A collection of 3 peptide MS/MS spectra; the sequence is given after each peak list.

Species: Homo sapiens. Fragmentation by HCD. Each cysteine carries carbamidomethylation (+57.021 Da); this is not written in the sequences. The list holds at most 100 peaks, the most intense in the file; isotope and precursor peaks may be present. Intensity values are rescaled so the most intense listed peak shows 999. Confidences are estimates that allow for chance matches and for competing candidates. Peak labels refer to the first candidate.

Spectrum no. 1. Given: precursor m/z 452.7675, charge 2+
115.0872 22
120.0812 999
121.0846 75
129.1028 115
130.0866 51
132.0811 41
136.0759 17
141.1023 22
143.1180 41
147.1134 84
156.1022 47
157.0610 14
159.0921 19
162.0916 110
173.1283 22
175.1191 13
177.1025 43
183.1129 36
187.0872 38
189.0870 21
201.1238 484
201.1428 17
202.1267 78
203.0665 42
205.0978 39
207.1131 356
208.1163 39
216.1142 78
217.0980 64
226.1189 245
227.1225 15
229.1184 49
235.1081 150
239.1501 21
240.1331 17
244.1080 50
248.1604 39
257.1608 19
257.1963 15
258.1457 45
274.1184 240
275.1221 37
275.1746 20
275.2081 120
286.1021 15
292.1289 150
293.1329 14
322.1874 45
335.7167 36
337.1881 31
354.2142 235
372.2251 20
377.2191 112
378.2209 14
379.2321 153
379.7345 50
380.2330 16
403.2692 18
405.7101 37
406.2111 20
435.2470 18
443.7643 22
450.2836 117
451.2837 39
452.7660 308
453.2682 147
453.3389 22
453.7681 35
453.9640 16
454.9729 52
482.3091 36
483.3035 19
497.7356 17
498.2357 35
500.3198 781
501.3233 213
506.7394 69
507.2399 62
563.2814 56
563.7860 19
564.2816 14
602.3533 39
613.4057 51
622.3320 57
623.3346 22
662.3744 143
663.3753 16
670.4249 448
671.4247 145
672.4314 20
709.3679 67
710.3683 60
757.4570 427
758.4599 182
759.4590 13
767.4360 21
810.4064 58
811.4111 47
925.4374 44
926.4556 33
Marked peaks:
ion	m/z
y1 +K	147.11
y2 +K	275.21
y3 +Q	403.27
y4 +P	500.32
y5 +L	613.41
y6 +G	670.42
y6 2+	335.72
y7 +S	757.46
y7 2+	379.23
b2 +FS	235.11
b3 +G	292.13
y1-H2O	129.10
y1-NH3	130.09
y2-H2O	257.20
y4-H2O	482.31
b2-H2O	217.10
b3-H2O	274.12
a2	207.11
parent-H2O 2+	443.76
parent 2+	452.77
int. PQ	226.12
int. SGL-H2O	240.13
int. QK	257.16
int. SGL	258.15
int. PQK	354.21
imm. F	120.08
imm. F iso1	121.08
a2 iso1	208.12
int. PQ iso1	227.12
b3-H2O iso1	275.12
b3 iso1	293.13
y7 2+ iso1	379.73
y7 2+ iso2	380.23
parent 2+ iso1	453.27
parent 2+ iso2	453.77
y4 iso1	501.32
y6 iso1	671.42
y6 iso2	672.43
y7 iso1	758.46
y7 iso2	759.46
Candidate peptides: {"FSGLPQKK": "near certain"}
Elemental formula: C42H69N11O11 | Bond coverage: 7 of 7 | Protein match: Probable arginine--tRNA ligase, mitochondrial (RARS2, Q5T160) | Measured neutral mass: 903.520 Da | Residues whose order the peaks leave open: none

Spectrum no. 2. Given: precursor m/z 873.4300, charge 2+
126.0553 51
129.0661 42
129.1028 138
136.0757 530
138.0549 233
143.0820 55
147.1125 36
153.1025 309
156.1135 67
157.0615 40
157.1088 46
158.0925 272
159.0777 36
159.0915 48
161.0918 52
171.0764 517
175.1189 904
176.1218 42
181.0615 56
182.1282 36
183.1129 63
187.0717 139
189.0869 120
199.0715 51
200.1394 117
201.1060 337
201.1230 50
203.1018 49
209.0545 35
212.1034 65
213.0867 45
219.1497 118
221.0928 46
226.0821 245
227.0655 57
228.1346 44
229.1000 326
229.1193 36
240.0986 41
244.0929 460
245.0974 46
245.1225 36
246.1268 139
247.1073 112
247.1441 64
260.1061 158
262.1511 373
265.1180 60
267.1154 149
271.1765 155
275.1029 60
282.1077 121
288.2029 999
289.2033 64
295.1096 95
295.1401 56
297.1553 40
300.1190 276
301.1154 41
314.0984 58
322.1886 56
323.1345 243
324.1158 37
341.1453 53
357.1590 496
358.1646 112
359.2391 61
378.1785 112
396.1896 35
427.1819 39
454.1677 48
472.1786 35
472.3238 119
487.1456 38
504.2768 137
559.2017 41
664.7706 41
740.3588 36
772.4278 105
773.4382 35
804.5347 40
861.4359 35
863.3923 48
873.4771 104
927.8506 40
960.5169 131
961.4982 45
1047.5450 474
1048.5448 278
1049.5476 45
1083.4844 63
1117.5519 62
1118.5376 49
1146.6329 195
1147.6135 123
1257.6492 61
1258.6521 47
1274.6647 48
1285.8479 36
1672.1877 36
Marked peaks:
ion	m/z
y1 +R	175.12
y2 +I	288.20
y3 +A	359.24
y4 +L	472.32
y7 +GNE	772.43
y9 +ST	960.52
y10 +S	1047.55
y12 +QV	1274.66
b2 +EN	244.09
b3 +P	341.15
b4 +M	472.18
y1-H2O	157.11
y1-NH3	158.09
y2-NH3	271.18
y12-NH3	1257.65
b2-H2O	226.08
b2-NH3	227.07
b3-H2O	323.13
b3-NH3	324.12
b4-H2O	454.17
int. GNE	301.12
int. PMQ	357.16
y1 iso1	176.12
b2 iso1	245.10
y2 iso1	289.20
int. PMQ iso1	358.16
y7 iso1	773.44
y10 iso1	1048.54
y10 iso2	1049.55
y12-NH3 iso1	1258.65
Candidate peptides: {"ENPMQVSSTGNELAIR": "near certain"}
Elemental formula: C71H120N22O27S | Bond coverage: 10 of 15 | Protein match: Cubilin (CUBN, O60494) | Measured neutral mass: 1744.845 Da | Residues whose order the peaks leave open: E1-N2, Q5-V6, S8-T9, G10-E12

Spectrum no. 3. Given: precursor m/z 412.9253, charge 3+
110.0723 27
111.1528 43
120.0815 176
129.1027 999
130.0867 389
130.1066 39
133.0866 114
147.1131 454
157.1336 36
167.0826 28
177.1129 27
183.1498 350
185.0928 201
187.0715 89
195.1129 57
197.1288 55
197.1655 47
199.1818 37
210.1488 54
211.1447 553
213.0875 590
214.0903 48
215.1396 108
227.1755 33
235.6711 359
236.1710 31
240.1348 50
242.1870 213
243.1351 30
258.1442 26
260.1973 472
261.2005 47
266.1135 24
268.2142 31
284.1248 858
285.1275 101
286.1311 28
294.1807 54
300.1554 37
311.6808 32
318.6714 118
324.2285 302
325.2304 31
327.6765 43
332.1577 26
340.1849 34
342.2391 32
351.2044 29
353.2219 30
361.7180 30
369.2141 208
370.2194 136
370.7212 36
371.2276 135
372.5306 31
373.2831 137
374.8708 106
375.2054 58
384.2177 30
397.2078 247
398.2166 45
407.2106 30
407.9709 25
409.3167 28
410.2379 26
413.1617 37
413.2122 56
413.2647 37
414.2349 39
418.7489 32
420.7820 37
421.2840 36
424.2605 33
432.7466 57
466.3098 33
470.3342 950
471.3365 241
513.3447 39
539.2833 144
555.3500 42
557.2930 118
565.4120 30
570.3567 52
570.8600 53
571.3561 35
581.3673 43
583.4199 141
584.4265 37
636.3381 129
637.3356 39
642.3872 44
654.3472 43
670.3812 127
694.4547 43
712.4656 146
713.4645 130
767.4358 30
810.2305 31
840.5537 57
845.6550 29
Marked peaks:
ion	m/z
y1 +K	147.11
y2 +L	260.20
y3 +L	373.28
y4 +P	470.33
y4 2+	235.67
y5 +L	583.42
y6 +E	712.47
y7 +K	840.55
y7 2+	420.78
y10 2+ +DAL	570.36
b2 +PD	213.09
b3 +A	284.12
b4 +L	397.21
b6 +KE	654.35
b6 2+	327.68
b7 +L	767.44
b7 2+	384.22
b8 2+ +P	432.75
y1-H2O	129.10
y1-NH3	130.09
y2-H2O	242.19
y6-H2O	694.45
b3-H2O	266.11
b6-H2O	636.34
b6-H2O 2+	318.67
a2	185.09
a4	369.21
int. LP-CO	183.15
int. DA	187.07
int. LL-CO	199.18
int. LP	211.14
int. EL-CO	215.14
int. LL	227.18
int. KE-H2O	240.13
int. EL	243.14
int. KE	258.14
int. DAL	300.16
int. LPL	324.23
int. ELP	340.18
int. LKE-H2O	353.22
int. LKE	371.23
y1-H2O iso1	130.11
b2 iso1	214.09
y4 2+ iso1	236.17
y2 iso1	261.20
b3 iso1	285.13
b3 iso2	286.13
int. LPL iso1	325.23
y7 2+ iso1	421.28
y4 iso1	471.34
y10 2+ iso1	570.86
y10 2+ iso2	571.36
y5 iso1	584.43
b6-H2O iso1	637.34
y6 iso1	713.46
Candidate peptides: {"PDALKELPLLK": "near certain"}
Elemental formula: C58H101N13O16 | Bond coverage: 10 of 10 | Protein match: Thyrotropin receptor (TSHR, P16473) | Measured neutral mass: 1235.754 Da | Residues whose order the peaks leave open: none